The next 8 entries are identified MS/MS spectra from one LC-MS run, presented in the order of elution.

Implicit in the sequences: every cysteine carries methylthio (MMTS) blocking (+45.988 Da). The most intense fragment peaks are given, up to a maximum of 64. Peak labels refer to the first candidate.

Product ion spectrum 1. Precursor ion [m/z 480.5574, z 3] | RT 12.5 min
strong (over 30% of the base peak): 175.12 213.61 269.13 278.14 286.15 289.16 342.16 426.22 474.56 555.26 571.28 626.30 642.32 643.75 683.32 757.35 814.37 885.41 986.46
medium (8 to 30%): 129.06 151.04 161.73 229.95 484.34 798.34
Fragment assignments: y1 175.12, y2 289.16, y3 426.22, y3++ 213.61, y4 555.26, y4++ 278.14, y5 626.30, y6 683.32, y6++ 342.16, y7 798.34, b2 286.15, b5 571.28, b6 642.32, b7 757.35, b8 814.37, b9 885.41, b2-NH3 269.13, parent-H2O+++ 474.56, internal GA 129.06
ID: ERVEGADGAEHNR - confident, 99%
Mods: none
Mass error: -3.2 ppm
Cleavages seen: 9 of 12

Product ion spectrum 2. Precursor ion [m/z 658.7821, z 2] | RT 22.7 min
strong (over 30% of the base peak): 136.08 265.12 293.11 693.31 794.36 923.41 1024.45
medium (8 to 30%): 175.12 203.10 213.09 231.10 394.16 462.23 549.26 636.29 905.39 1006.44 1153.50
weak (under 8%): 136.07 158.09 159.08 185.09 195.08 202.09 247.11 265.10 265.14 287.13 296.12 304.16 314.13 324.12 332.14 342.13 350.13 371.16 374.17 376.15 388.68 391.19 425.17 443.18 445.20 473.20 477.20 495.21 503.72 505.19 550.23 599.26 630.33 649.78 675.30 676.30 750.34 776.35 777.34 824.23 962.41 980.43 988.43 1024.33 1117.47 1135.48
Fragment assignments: y1 175.12, y2 304.16, y3 391.19, y4 462.23, y5 549.26, y6 636.29, y7 693.31, y8 794.36, y9 923.41, y10 1024.45, y11 1153.50, b2 293.11, b3 394.16, y1-NH3 158.09, y2-NH3 287.13, y3-NH3 374.17, y4-NH3 445.20, y7-H2O 675.30, y8-H2O 776.35, y8-NH3 777.34, y8-H2O++ 388.68, y9-H2O 905.39, y10-H2O 1006.44, y10-H2O++ 503.72, y11-H2O 1135.48, b3-H2O 376.15, b4-H2O 505.19, a2 265.12, parent-H2O++ 649.78, internal TG 159.08, internal ET-CO 203.10, internal ET-H2O 213.09, internal ET 231.10, internal TET-H2O 314.13, internal TET 332.14, immonium Y 136.08
ID: YETETGSSASER - confident, 99%
Mods: none
Mass error: -2.4 ppm
Cleavages seen: 11 of 11

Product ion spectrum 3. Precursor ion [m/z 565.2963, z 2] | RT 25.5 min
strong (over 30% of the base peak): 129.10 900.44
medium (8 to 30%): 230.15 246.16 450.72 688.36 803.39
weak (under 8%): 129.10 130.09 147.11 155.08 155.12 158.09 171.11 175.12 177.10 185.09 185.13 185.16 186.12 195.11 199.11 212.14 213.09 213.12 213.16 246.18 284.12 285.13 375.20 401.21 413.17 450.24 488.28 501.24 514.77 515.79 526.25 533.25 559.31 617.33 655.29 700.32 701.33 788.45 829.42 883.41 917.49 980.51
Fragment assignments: y1 175.12, y2 246.16, y3 375.20, y4 488.28, y5 617.33, y6 688.36, y7 803.39, y8 900.44, y8++ 450.72, y9++ 514.77, b2 230.15, y1-NH3 158.09, y8-NH3 883.41, b2-H2O 212.14, b2-NH3 213.12, internal PD-CO 185.09, internal PD 213.09, internal PDA 284.12, internal PDAE 413.17, internal PDAEL 526.25, internal PDAELE 655.29
ID: TKPDAELEAR - confident, 99%
Mods: none
Mass error: +0.5 ppm
Cleavages seen: 9 of 9

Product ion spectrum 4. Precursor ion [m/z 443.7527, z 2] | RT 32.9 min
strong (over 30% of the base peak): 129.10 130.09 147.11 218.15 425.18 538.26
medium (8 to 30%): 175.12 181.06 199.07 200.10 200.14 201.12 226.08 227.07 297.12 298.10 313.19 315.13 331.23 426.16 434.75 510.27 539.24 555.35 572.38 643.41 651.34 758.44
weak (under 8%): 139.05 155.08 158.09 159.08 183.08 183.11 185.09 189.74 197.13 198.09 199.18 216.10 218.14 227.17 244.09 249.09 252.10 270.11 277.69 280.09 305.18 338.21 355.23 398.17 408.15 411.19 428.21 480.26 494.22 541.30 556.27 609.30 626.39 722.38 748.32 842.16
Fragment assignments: y1 147.11, y2 218.15, y3 331.23, y5 572.38, y6 643.41, y7 758.44, b2 244.09, b3 315.13, b5 556.27, y1-H2O 129.10, y1-NH3 130.09, y2-H2O 200.14, y2-NH3 201.12, y5-NH3 555.35, y6-NH3 626.39, b2-H2O 226.08, b2-NH3 227.07, b3-H2O 297.12, b3-NH3 298.10, b4-H2O 425.18, b4-NH3 426.16, b5-H2O 538.26, b5-NH3 539.24, b6-H2O 651.34, b7-H2O 722.38, a2 216.10, parent-H2O++ 434.75, internal LI-CO 199.18, internal AQ 200.10, internal LI 227.17, internal AQL 313.19, internal QLI 355.23, internal DAQL 428.21
ID: QDAQLIAK - confident, 99%
Mods: none
Mass error: -1.3 ppm
Cleavages seen: 6 of 7

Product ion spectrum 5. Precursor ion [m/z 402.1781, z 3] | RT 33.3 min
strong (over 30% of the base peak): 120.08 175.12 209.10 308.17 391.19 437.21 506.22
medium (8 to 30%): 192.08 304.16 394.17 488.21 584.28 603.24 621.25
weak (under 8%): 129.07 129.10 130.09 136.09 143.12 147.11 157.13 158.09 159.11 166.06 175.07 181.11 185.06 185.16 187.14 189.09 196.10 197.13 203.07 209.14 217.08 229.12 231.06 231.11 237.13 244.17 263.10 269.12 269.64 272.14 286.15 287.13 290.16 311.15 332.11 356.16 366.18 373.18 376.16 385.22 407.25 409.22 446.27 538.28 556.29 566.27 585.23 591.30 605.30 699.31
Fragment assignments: y1 175.12, y2 304.16, y3 391.19, y3++ 196.10, y4 506.22, y5 621.25, b2 209.10, b3 308.17, b4 437.21, b5 584.28, b6 699.31, y1-NH3 158.09, y2-H2O 286.15, y2-NH3 287.13, y3-H2O 373.18, y4-H2O 488.21, y5-H2O 603.24, b3-H2O 290.16, b5-H2O 566.27, a2 181.11, a4 409.22, a5 556.29, internal DS-CO 175.07, internal DS-H2O 185.06, internal SE-CO 189.09, internal DS 203.07, internal HV-CO 209.14, internal SE 217.08, internal VE 229.12, internal DD 231.06, internal HV 237.13, internal FD 263.10, internal DSE 332.11, internal HVE 366.18, immonium F 120.08
ID: AHVEFDDSER - confident, 99%
Mods: none
Mass error: -2.6 ppm
Cleavages seen: 8 of 9

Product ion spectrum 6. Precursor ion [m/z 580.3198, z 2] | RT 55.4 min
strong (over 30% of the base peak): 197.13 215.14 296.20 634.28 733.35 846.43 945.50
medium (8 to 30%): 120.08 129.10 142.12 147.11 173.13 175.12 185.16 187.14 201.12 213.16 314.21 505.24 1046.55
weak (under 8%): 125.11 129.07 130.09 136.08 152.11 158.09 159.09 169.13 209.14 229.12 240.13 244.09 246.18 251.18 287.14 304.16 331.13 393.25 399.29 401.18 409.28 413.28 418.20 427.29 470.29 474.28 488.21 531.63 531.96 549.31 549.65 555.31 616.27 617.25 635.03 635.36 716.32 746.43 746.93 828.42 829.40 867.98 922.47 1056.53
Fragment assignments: y1 175.12, y2 304.16, y3 418.20, y4 505.24, y5 634.28, y6 733.35, y7 846.43, y8 945.50, y9 1046.55, b2 215.14, b3 314.21, b4 427.29, y1-NH3 158.09, y2-NH3 287.14, y3-NH3 401.18, y4-NH3 488.21, y5-H2O 616.27, y5-NH3 617.25, y6-NH3 716.32, y7-H2O 828.42, y7-NH3 829.40, b2-H2O 197.13, b3-H2O 296.20, b4-H2O 409.28, a2 187.14, a4 399.29, internal TV-CO 173.13, internal VL-CO 185.16, internal TV 201.12, internal VL 213.16, internal VE 229.12, internal NE 244.09, internal ESN 331.13, internal TVLV 413.28
ID: LTVLVESNER - confident, 99%
Mods: none
Mass error: +0.5 ppm
Cleavages seen: 9 of 9

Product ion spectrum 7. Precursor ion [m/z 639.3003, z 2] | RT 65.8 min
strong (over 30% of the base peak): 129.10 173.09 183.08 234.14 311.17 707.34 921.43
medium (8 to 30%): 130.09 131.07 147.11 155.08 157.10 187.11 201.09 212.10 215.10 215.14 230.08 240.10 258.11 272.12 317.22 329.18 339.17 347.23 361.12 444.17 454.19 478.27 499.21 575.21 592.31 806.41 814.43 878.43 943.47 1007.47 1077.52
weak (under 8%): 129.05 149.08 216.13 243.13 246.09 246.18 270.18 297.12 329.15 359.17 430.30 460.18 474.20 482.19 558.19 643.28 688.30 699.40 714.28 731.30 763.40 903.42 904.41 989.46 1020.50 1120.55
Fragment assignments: y1 147.11, y2 234.14, y3 347.23, y4 478.27, y5 592.31, y6 707.34, y7 806.41, y8 921.43, y9 1020.50, y10 1077.52, b2 201.09, b3 258.11, y1-H2O 129.10, y1-NH3 130.09, y2-H2O 216.13, y8-H2O 903.42, y8-NH3 904.41, b2-H2O 183.08, b3-H2O 240.10, b4-H2O 339.17, b5-H2O 454.19, a2 173.09, internal VD-CO 187.11, internal VD 215.10, internal DN 230.08, internal NM 246.09, internal GVD 272.12, internal VDN 329.15, internal NMI 359.17, internal DNM 361.12, internal DVDN 444.17, internal VDNM 460.18, internal DNMI 474.20
ID: EAGVDVDNMISK - fairly confident, 90%
Mods: none
Mass error: -8.5 ppm
Cleavages seen: 10 of 11
Likely co-fragmented peptide: GVLEDGM(+15.99)EIAVK (2+), giving b2 157.10, y2 246.18, b3 270.18, y3 317.22, y4 430.30, y7 763.40, y8 878.43, y9 1007.47, y10 1120.55

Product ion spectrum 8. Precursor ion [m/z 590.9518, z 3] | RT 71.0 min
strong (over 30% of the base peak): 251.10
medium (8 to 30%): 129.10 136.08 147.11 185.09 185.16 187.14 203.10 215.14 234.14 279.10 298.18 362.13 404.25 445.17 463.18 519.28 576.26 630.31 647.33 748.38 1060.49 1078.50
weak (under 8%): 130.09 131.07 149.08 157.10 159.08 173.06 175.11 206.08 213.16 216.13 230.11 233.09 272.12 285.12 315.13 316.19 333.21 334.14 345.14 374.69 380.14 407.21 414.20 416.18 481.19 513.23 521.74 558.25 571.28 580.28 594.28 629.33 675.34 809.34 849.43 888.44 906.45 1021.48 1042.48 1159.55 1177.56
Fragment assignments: y1 147.11, y2 234.14, y3 333.21, y4 404.25, y5 519.28, y6 647.33, y7 748.38, y7++ 374.69, y8 849.43, y9 906.45, y10 1021.48, y11 1078.50, y12 1177.56, b2 279.10, b3 380.14, b4 481.19, b5 594.28, y1-H2O 129.10, y1-NH3 130.09, y2-H2O 216.13, y3-NH3 316.19, y6-H2O 629.33, y6-NH3 630.31, y9-H2O 888.44, y11-H2O 1060.49, y12-H2O 1159.55, y12-H2O++ 580.28, b3-H2O 362.13, b4-H2O 463.18, b5-H2O 576.26, b6-H2O 675.34, a2 251.10, internal VG 157.10, internal GT 159.08, internal GD 173.06, internal TT-CO 175.11, internal TT-H2O 185.09, internal IV-CO 185.16, internal TI-CO 187.14, internal TT 203.10, internal IV 213.16, internal TI 215.14, internal TQ 230.11, internal VGD 272.12, internal QDA 315.13, internal TQD 345.14, internal QDAV 414.20, internal TQDA 416.18, immonium Y 136.08
ID: DYTTIVGDGTTQDAVSK - confident, 99%
Mods: none
Mass error: +0.9 ppm
Cleavages seen: 15 of 16

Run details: Source species: Marchantia polymorpha. The proteins had been digested by trypsin. Run on Orbitrap Exploris 480, fragmented with HCD.